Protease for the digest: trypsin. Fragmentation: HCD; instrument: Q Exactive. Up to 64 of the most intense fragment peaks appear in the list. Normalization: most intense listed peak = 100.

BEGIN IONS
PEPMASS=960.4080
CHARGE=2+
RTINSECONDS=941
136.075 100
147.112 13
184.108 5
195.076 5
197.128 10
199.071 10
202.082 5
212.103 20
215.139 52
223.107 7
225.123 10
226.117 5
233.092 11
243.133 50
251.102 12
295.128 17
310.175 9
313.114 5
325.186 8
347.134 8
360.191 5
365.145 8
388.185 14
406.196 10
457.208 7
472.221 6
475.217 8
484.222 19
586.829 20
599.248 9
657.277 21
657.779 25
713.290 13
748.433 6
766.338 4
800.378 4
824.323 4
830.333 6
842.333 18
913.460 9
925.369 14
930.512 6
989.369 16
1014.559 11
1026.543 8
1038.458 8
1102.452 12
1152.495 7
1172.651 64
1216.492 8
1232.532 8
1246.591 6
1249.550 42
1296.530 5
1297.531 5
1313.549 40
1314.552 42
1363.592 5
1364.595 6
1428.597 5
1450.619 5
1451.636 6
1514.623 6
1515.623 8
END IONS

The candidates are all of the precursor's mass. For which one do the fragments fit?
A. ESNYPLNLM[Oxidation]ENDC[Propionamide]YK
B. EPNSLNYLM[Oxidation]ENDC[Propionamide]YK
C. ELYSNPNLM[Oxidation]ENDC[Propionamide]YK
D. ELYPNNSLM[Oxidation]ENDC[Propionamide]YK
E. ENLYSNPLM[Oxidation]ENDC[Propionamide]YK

Option C: ELYSNPNLM[Oxidation]ENDC[Propionamide]YK.

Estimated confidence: probable
Assignments: 136.075: imm. Y | 147.112: y1 | 184.108: int NP-CO | 202.082: int SN | 212.103: int NP | 215.139: a2 | 223.107: int YS-CO | 225.123: b2-H2O | 233.092: int YS-H2O | 243.133: b2 | 251.102: int YS | 310.175: y2 | 325.186: int PNL | 347.134: int YSN-H2O | 365.145: int YSN | 388.185: b3-H2O | 406.196: b3 | 472.221: int PNLM[Oxidation] | 475.217: b4-H2O | 484.222: y3 | 599.248: y4 | 657.277: y10++ | 657.779: y10++ 13C | 713.290: y5 | 824.323: y6-H2O | 830.333: y13-H2O++ | 842.333: y6 | 925.369: y7-CH4SO | 989.369: y7 | 1038.458: y8-CH4SO | 1102.452: y8 | 1152.495: y9-CH4SO | 1216.492: y9 | 1249.550: y10-CH4SO | 1296.530: y10-NH3 | 1297.531: y10-NH3 13C | 1313.549: y10 | 1314.552: y10 13C | 1363.592: y11-CH4SO | 1364.595: y11-CH4SO 13C | 1450.619: y12-CH4SO | 1514.623: y12 | 1515.623: y12 13C